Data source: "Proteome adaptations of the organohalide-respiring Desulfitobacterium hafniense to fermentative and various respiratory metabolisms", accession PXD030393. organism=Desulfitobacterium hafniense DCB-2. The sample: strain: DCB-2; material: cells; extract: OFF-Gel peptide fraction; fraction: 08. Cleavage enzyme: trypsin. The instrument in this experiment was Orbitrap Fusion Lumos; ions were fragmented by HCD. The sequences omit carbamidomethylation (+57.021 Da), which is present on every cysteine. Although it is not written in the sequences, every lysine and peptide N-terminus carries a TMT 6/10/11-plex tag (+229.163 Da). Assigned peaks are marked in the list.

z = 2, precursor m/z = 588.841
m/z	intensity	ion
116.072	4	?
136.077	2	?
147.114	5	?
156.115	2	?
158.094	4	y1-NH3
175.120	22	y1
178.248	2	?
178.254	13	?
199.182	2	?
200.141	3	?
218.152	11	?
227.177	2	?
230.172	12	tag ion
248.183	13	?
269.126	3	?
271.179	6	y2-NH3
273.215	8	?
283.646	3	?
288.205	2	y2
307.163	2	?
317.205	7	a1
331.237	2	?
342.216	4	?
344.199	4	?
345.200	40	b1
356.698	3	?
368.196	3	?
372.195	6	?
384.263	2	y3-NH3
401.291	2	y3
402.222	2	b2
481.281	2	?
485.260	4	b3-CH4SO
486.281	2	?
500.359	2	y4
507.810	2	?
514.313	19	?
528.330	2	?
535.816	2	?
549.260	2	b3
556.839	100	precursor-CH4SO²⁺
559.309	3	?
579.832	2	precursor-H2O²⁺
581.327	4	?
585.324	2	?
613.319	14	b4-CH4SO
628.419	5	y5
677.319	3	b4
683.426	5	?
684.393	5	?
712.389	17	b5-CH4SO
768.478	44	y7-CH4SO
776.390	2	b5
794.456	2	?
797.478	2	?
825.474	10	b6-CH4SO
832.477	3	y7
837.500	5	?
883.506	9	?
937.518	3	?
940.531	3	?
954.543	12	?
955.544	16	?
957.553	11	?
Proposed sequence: N(deam)GM(ox)QVLIR - 0.99
Mods: deamidation on N1 and oxidation on M3; Elemental formula: C47[13C]4H90N13[15N]O15S; Share of listed intensity explained: 60%; Cleavages seen: 7 of 7; Protein match: Adenine deaminase (ade, B8FPU4); Neutral mass: 1175.667 Da; Residues whose order the peaks leave open: none